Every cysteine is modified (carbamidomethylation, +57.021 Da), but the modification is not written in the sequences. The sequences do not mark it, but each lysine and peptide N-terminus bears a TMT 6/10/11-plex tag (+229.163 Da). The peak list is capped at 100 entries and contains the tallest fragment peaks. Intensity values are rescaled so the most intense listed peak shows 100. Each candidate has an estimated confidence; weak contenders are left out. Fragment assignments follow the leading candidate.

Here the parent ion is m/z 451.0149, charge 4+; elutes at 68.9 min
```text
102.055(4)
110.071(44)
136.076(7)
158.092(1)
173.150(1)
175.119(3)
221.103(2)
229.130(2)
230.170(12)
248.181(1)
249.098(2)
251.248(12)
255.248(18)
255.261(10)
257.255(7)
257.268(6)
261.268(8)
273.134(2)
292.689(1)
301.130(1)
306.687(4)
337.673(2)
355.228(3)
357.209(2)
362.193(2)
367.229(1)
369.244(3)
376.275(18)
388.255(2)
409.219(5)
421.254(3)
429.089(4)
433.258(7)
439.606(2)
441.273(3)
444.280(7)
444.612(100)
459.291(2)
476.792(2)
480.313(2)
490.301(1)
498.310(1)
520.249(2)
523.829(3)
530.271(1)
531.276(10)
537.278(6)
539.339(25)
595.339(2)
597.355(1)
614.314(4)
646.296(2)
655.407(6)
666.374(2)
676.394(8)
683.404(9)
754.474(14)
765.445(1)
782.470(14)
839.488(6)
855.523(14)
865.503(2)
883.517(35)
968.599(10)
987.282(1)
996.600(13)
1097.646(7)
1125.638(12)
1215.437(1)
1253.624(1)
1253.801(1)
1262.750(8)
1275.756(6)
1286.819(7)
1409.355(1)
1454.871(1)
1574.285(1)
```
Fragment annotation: immonium E at 102.055; immonium H at 110.071; immonium Y at 136.076; whole tag at 230.170; b3^2 at 306.687; y1 at 376.275; b6-18^2 at 433.258; y2 at 539.339; y8^2 at 595.339; a4 at 655.407; b4-17 at 666.374; y3 at 676.394; b4 at 683.404; a5 at 754.474; b5-17 at 765.445; b5 at 782.470; a6 at 855.523; b6-18 at 865.503; b6 at 883.517; b7 at 996.600; a8 at 1097.646; b8 at 1125.638
Suggested sequence: RPEAVTLEHYK (very strong)
Mods: only the fixed ones
Calculated mass: 1800.0300 Da
Error: +0.3 ppm
From protein: ADP-ribosylarginine hydrolase (A0A3Q2D4C3)
Position in protein: 4-14
Species: Cyprinodon variegatus
Observed mass: 1800.030 Da
Residues the ladder does not order: R1-E3

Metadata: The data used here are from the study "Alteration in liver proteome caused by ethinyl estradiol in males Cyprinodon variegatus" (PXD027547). Sample species: Cyprinodon variegatus. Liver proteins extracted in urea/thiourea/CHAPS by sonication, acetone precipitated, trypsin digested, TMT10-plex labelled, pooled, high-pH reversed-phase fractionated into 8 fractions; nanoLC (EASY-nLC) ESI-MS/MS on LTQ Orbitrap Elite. Sample details: run type: fraction series; material: liver; sex: male; TMT mix: 5 ethinyl estradiol 100 ng/L pools and 5 solvent control (DMSO) pools; time: 7 days exposure. The digesting enzyme was trypsin. The peptides were measured on LTQ Orbitrap Elite.